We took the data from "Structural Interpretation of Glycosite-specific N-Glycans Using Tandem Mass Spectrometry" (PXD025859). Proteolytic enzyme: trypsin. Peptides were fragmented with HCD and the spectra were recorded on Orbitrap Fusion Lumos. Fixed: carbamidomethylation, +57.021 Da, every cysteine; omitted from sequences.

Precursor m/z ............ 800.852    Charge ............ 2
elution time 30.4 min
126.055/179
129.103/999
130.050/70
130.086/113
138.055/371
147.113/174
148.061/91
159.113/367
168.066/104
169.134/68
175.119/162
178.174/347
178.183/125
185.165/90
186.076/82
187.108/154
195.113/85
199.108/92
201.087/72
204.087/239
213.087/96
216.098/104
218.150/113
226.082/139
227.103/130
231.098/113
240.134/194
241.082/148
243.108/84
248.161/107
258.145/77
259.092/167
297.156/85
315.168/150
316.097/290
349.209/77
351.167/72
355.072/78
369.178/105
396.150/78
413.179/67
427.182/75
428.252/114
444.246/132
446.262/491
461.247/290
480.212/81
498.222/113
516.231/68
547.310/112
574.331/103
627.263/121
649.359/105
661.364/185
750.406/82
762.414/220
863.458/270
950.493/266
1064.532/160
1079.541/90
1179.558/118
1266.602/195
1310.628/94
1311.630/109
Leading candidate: EGM(+15.99)SN(+0.98)NSTTSISQAR via the M+1 peak [0.90]
Modifications: oxidation on M3 and deamidation on N5
Formula: C60H102N20O29S
Monoisotopic mass: 1598.6842 Da
Intensity explained: 22%
Cleavages seen: 10 of 14
Measured neutral mass: 1599.689 Da (M+1 peak)
Residues the ladder does not order: E1-M3, S12-A14
Annotation:
y1 +R	175.12
y4 +SQA	461.25
y5 +I	574.33
y6 +S	661.36
y7 +T	762.41
y8 +T	863.46
y9 +S	950.49
y10 +N	1064.53
y11 +N(+0.98)	1179.56
y12 +S	1266.60
b3-H2O	316.10